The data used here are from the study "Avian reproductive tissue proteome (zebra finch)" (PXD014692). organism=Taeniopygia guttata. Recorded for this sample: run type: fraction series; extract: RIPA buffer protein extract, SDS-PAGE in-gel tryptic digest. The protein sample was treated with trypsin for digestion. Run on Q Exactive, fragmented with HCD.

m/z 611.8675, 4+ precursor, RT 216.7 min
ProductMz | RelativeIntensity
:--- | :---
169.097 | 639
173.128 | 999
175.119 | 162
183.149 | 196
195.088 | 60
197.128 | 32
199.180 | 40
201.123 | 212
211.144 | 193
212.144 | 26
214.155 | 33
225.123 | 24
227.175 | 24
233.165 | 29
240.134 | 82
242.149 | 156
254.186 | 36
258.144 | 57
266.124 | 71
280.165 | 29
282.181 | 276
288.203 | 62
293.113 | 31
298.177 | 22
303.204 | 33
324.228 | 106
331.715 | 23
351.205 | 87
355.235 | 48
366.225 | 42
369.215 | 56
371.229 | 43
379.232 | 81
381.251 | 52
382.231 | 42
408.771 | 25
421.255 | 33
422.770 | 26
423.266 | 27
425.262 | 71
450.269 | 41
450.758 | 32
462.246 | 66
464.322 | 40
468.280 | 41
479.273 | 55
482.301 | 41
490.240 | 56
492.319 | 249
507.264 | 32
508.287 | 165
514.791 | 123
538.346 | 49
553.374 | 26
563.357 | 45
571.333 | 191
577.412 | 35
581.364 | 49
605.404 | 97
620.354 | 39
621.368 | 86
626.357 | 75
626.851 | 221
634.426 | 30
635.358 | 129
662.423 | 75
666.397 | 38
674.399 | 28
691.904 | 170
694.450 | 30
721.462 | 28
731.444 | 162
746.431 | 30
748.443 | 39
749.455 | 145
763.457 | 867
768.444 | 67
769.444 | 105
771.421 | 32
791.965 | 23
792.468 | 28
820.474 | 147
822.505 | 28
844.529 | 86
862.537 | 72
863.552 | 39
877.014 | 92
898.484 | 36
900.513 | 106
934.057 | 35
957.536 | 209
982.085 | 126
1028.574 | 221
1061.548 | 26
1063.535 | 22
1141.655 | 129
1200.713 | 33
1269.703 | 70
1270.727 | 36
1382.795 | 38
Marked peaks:
- 175.119: y1 +R
- 288.203: y2 +L
- 425.262: y3 +H
- 538.346: y4 +L
- 666.397: y5 +Q
- 763.457: y6 +P
- 382.231: y6^2
- 900.513: y7 +H
- 450.758: y7^2
- 957.536: y8 +G
- 479.273: y8^2
- 1028.574: y9 +A
- 514.791: y9^2
- 1141.655: y10 +L
- 571.333: y10^2
- 1269.703: y11 +Q
- 635.358: y11^2
- 1382.795: y12 +L
- 691.904: y12^2
- 748.443: y13^2 +L
- 791.965: y14^2 +S
- 820.474: y15^2 +G
- 877.014: y16^2 +L
- 982.085: y18^2 +PL
- 201.123: b2 +SL
- 298.177: b3 +P
- 369.215: b4 +A
- 482.301: b5 +L
- 862.537: b9
- 746.431: y6-NH3
- 626.851: y11-NH3^2
- 280.165: b3-H2O
- 351.205: b4-H2O
- 844.529: b9-H2O
- 173.128: a2
- 169.097: int. PA
- 183.149: int. LP-CO
- 195.088: int. GH
- 199.180: int. LL-CO
- 211.144: int. LP
- 214.155: int. LQ-CO
- 227.175: int. LL
- 240.134: int. LGS-H2O
- 242.149: int. LQ
- 258.144: int. LGS
- 266.124: int. AGH
- 282.181: int. LPA
- 324.228: int. LPL
- 355.235: int. LLQ
- 371.229: int. LLGS
- 379.232: int. PALP
- 381.251: int. PLLG
- 468.280: int. PLLGS
- 492.319: int. PALPL
- 581.364: int. PLLGSL
- 605.404: int. PALPLL
- 792.468: y14^2+i
Candidate peptides:
- SLPALPLLGSLLQLAGHPQLHLR (prob. 99%)
Molecular formula: C113H190N32O28 | Theoretical neutral mass: 2443.4427 Da | Error: -0.8 ppm | Share of listed intensity explained: 79% | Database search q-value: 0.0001 | Residues whose order the peaks leave open: S1-L2, P6-L7
Likely co-fragmented peptide: ISLQQAEYEFLSFVR/3 at m/z 610.65, with y3 421.255, y4 508.287, y5 621.368, y6 768.444